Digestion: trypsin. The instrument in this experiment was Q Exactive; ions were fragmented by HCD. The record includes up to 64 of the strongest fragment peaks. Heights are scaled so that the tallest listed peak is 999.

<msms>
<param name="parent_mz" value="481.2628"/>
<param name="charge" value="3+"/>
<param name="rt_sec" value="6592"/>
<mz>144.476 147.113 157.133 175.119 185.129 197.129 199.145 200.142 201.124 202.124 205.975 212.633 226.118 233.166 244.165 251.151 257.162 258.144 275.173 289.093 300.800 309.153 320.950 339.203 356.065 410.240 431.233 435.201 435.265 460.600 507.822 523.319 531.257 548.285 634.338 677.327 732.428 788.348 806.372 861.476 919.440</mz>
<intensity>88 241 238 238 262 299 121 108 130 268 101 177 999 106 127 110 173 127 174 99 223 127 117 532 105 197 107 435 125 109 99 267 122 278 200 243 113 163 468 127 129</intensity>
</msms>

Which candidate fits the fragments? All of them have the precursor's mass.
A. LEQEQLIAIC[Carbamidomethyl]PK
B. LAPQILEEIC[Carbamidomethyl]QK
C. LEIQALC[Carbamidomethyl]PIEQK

B

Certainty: very high
Fragment ions: 147.11 (y1), 157.13 (a2), 185.13 (b2), 257.16 (y2-H2O), 258.14 (y2-NH3), 275.17 (y2), 339.20 (int. PQI), 410.24 (b4), 435.20 (y3), 523.32 (b5), 531.26 (y4-NH3), 548.29 (y4), 677.33 (y5), 806.37 (y6)